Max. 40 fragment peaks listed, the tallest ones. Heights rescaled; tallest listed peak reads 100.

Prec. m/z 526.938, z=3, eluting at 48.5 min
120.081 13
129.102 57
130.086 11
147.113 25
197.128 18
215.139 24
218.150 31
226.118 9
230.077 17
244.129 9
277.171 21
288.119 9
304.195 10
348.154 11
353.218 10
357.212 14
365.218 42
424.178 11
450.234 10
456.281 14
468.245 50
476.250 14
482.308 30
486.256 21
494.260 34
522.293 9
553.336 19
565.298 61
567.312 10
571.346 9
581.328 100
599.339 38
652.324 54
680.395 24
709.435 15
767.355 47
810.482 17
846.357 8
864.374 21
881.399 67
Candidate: EIKDIVNDSAEFAK, probability 99%
Modifications: none; Chemical formula: C69H111N17O25; Backbone bonds with an ion: 10 of 13; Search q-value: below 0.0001; Taxon: Paracoccus denitrificans
Peak assignments:
120.081 13 imm. F
129.102 57 y1-H2O
130.086 11 y1-NH3
147.113 25 y1
197.128 18 unknown
215.139 24 a2
218.150 31 y2
226.118 9 unknown
230.077 17 int ND
244.129 9 int KD
277.171 21 unknown
288.119 9 int SAE
304.195 10 unknown
348.154 11 int AEF
353.218 10 b3-H2O
357.212 14 int IKD
365.218 42 y3
424.178 11 unknown
450.234 10 unknown
456.281 14 int KDIV
468.245 50 b4-H2O
476.250 14 y4-H2O
482.308 30 unknown
486.256 21 b4
494.260 34 y4
522.293 9 unknown
553.336 19 unknown
565.298 61 y5
567.312 10 unknown
571.346 9 a5
581.328 100 b5-H2O
599.339 38 b5
652.324 54 y6
680.395 24 b6-H2O
709.435 15 unknown
767.355 47 y7
810.482 17 unknown
846.357 8 unknown
864.374 21 y8-NH3
881.399 67 y8

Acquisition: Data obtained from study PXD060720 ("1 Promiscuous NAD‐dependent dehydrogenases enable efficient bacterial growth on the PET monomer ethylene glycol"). The sample was sourced from Paracoccus denitrificans SD1. Proteins were cut into peptides with trypsin. Data were collected with HCD fragmentation on Orbitrap Exploris 480.